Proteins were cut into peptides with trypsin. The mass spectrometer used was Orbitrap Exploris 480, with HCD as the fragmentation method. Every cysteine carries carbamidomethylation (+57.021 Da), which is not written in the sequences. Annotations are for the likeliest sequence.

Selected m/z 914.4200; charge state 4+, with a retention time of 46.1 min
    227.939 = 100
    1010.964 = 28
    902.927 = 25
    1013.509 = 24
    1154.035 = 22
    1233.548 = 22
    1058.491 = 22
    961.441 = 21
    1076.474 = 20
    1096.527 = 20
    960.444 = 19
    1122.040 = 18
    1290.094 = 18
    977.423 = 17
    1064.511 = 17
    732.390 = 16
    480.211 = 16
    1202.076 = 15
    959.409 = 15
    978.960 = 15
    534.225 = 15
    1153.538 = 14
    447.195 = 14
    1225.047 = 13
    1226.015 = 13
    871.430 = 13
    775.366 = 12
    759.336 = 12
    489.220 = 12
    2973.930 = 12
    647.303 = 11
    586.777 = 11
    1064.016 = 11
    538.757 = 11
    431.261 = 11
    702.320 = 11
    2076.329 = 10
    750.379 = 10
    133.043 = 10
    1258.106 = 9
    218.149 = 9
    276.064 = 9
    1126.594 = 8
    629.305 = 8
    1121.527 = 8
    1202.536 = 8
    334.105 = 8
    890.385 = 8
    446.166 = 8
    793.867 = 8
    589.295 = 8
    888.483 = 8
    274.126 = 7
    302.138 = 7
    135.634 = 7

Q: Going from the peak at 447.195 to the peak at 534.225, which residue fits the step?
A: Gap of 87.030 observed, consistent with residue mass 87.032 for serine (S).

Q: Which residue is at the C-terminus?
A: Lysine (K)

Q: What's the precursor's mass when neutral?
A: 3653.651 Da, calculated as (m/z − 1.00728) × 4.

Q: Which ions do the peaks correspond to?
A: y2 (218.149); y4 (431.261); y7 (732.390); y9 (888.483); y14²⁺ (793.867); y16²⁺ (902.927); y17²⁺ (960.444); y18²⁺ (1010.964); y21²⁺ (1153.538); y22²⁺ (1233.548); y23²⁺ (1290.094); b4 (447.195); b5 (534.225); b6 (647.303); b7 (775.366); b8 (890.385); b9 (977.423); b10 (1076.474); y18-CH4SO²⁺ (978.960); y21-CH4SO²⁺ (1121.527); y22-NH3²⁺ (1225.047); b6-H2O (629.305); b9-H2O (959.409); b10-H2O (1058.491); internal-CD (276.064); internal-DSV (302.138); internal-GEM[Oxidation] (334.105); immonium C(cam) (133.043); y21²⁺ 13C (1154.035)

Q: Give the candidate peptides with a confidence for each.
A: IGEM[Oxidation]SLQDSVLCDGLTDAFHNYHM[Oxidation]GVTAENVAK
Estimated confidence: 99%
Lower-ranked matches: -